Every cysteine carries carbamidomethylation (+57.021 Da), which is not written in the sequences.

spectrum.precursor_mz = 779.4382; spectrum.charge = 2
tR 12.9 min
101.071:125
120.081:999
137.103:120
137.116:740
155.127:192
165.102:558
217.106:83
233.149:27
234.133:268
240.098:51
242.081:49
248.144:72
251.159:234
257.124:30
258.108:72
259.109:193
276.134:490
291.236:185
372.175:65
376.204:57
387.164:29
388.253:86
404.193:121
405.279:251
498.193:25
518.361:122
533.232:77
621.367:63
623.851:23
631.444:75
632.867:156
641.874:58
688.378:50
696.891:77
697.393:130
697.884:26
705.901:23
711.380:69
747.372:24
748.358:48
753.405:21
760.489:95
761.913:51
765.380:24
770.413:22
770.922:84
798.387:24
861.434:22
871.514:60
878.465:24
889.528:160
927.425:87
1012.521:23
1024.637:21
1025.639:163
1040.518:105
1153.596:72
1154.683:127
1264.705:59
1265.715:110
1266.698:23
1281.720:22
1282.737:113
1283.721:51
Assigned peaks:
101.07: immonium Q
120.08: immonium F
137.12: y1-H2O
155.13: y1
240.10: int. QE-H2O
251.16: int. NK(+8.01)
257.12: int. QQ
258.11: int. QE
259.11: b2-NH3
276.13: b2
291.24: y2
372.18: int. EEL
387.16: b3-NH3
388.25: y3-NH3
404.19: b3
405.28: y3
518.36: y4
533.23: b4
631.44: y5
632.87: y10-H2O^2+
641.87: y10^2+
696.89: y11-H2O^2+
697.39: y11-NH3^2+
705.90: y11^2+
760.49: y6
770.92: precursor-NH3^2+
798.39: b6
871.51: y7-H2O
889.53: y7
927.43: b7
1012.52: a8
1025.64: y8
1040.52: b8
1153.60: b9
1154.68: y9
1265.72: y10-NH3
1282.74: y10
Plausible peptides:
1) FQQEK(+8.01)EELINK(+8.01)K(+8.01) [very strong, 99%]
Chemical formula: C50[13C]18H112N12[15N]6O22 | Share of listed intensity explained: 75% | Bonds covered: 11 of 11 | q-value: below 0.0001 | Protein: DNA repair protein RAD50 (RAD50, Q92878) | Taxon: Homo sapiens

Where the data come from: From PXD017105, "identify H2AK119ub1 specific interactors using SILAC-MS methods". Biological source: Homo sapiens. Sample details: strain: HEK293T; material: nuclear extract pull-down; extract: mononucleosome pull-down, in-gel digest; bait: H2AK119ub1 mononucleosome and unmodified H2A mononucleosome mixed. The digestion used trypsin. Spectra were acquired by HCD fragmentation; the instrument was Q Exactive.